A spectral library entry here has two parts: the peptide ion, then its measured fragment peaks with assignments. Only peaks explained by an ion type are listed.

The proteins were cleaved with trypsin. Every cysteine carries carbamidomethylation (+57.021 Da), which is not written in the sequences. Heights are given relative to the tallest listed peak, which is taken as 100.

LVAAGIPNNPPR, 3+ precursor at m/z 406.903
158.092 10 y1-NH3
175.119 100 y1
185.116 12 y3^2
185.165 98 a2
200.103 33 internal AAG
213.159 31 b2
242.149 12 internal VAA
272.171 28 y2
284.196 11 b3
313.186 29 internal AAGI
326.145 16 internal PNN
347.684 25 y6^2
351.214 10 y3-H2O
352.197 20 y3-NH3
355.234 9 b4
369.224 84 y3
384.259 14 a5
412.255 19 b5
466.239 12 y4-NH3
483.266 43 y4
553.309 16 y11^2
580.285 10 y5-NH3
597.310 43 y5
677.336 19 y6-NH3
694.362 95 y6
How sure: firm

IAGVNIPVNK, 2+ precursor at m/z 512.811
129.102 28 y1-H2O
130.086 7 y1-NH3
147.113 12 y1
157.097 4 internal GV
157.133 41 a2
169.133 5 internal PV-CO
185.128 30 b2
197.128 7 internal PV
200.139 7 internal NI-CO
211.144 3 internal IP
228.134 6 internal NI
242.149 21 b3
244.128 6 y2-NH3
261.155 19 y2
271.139 14 internal GVN
311.171 10 internal PVN
384.223 4 internal GVNI
427.266 3 a5
438.234 5 b5-NH3
439.264 5 y4-H2O
440.248 8 y4-NH3
455.260 6 b5
457.276 100 y4
570.360 10 y5
684.403 23 y6
840.491 29 y8
911.527 22 y9
How sure: firm

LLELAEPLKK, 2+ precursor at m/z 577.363
102.055 2 Imm-E
129.102 31 y1-H2O
130.086 8 y1-NH3
147.113 14 y1
183.149 9 internal PL-CO
199.180 100 a2
211.143 9 internal PL
215.138 11 internal LE-CO
227.175 47 b2
242.186 3 internal LK
243.133 12 internal LE
275.207 11 y2
298.139 3 internal AEP
314.170 6 internal ELA
339.238 22 internal PLK
356.218 21 b3
399.755 2 y7^2
427.255 3 internal LELA
443.215 2 internal ELAE
455.273 17 y8-H2O^2
485.344 47 y4
520.819 9 y9^2
596.374 10 y5-H2O
614.385 9 y5
685.423 36 y6
798.505 37 y7
909.539 14 y8-H2O
927.548 66 y8
1040.630 10 y9
How sure: firm

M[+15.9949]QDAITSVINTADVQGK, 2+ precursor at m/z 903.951
204.134 11 y2
276.101 64 b2
314.181 13 y3-H2O
332.192 15 y3
374.101 10 b3-NH3
391.128 86 b3
398.166 9 b4-CH4SO
402.162 9 internal NTAD
431.259 19 y4
462.164 89 b4
546.288 13 y5
547.252 17 a5
575.248 19 b5
718.373 15 y7
832.413 51 y8
945.497 67 y9
1044.566 16 y10
1131.592 47 y11
1232.646 100 y12
1345.726 46 y13
1416.754 13 y14
How sure: firm

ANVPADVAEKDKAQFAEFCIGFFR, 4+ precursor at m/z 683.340
120.081 22 Imm-F
133.043 5 Imm-C(cam)
141.102 12 internal PA-CO
158.092 8 a2
169.060 28 b2-NH3
169.097 13 internal PA
175.119 12 y1
186.087 100 b2
201.087 5 internal AE
284.123 36 internal PAD
285.155 11 b3
322.186 5 y2
383.192 16 internal VPAD
454.230 5 internal PADVA
469.255 6 y3
526.276 48 y4
583.270 4 internal PADVAE
639.360 23 y5
799.390 21 y6
816.064 19 y21^3
932.458 6 y15^2
946.457 24 y7
1032.501 12 y17^2
1075.500 20 y8
1082.036 5 y18^2
1139.547 7 y19^2
1146.537 20 y9
1175.063 7 y20^2
1223.597 4 y21^2
1293.607 12 y10
1421.673 4 y11
How sure: firm

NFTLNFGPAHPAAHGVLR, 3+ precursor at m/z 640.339
110.071 18 Imm-H
120.081 46 Imm-F
175.119 28 y1
234.124 49 a2
245.092 9 b2-NH3
262.118 26 b2
345.155 20 b3-H2O
363.168 10 b3
410.742 11 y8^2
479.267 9 y9^2
563.317 11 y11^2
591.828 21 y12^2
665.361 24 y13^2
722.384 24 y14^2
778.923 20 y15^2
820.478 100 y8
829.449 23 y16^2
957.537 13 y9
1182.642 7 y12
How sure: firm